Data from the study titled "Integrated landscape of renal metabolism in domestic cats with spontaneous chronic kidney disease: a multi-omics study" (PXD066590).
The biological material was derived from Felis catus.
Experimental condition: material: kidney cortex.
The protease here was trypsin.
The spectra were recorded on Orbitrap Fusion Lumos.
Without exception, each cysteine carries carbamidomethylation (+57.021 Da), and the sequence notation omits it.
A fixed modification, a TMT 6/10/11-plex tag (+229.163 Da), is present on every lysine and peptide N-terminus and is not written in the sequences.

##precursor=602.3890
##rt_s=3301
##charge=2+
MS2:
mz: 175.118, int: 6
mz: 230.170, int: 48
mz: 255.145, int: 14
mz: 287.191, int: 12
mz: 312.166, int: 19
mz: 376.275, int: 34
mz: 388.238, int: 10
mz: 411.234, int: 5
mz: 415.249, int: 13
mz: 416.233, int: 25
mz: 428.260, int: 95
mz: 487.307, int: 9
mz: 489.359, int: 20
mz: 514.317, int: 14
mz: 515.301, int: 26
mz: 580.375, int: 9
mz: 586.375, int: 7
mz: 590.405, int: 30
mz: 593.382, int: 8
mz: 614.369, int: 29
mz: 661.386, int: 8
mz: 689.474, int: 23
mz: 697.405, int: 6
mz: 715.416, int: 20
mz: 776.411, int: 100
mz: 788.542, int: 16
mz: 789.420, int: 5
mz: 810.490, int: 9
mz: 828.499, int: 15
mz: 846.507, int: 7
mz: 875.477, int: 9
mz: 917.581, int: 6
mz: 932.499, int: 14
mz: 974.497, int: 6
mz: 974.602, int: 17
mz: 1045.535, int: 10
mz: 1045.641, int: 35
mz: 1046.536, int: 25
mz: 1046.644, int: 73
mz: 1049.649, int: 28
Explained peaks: [(376.275, "y1 +K"), (489.359, "y2 +L"), (590.405, "y3 +T"), (689.474, "y4 +V"), (788.542, "y5 +V"), (917.581, "y6 +E"), (287.191, "b1 +G"), (416.233, "b2 +E"), (515.301, "b3 +V"), (614.369, "b4 +V"), (715.416, "b5 +T"), (828.499, "b6 +L"), (697.405, "b5-H2O"), (810.490, "b6-H2O"), (388.238, "a2"), (487.307, "a3"), (586.375, "a4"), (593.382, "prec-H2O++"), (230.170, "intact tag")]
Possible identities:
#1 GEVVTLK (confidence 0.99)
Mods: only the fixed ones
Formula: C49[13C]8H100N10[15N]2O15
Calculated monoisotopic mass: 1202.7640 Da
Precursor error: -0.5 ppm
Backbone bonds with an ion: 6 of 6
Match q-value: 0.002
Source protein: Amidohydrolase-related domain-containing protein (DPYS, A0ABI7YJM2)
Taxon: Felis catus
Measured neutral mass: 1202.763 Da
Order not fixed by the main ion series: none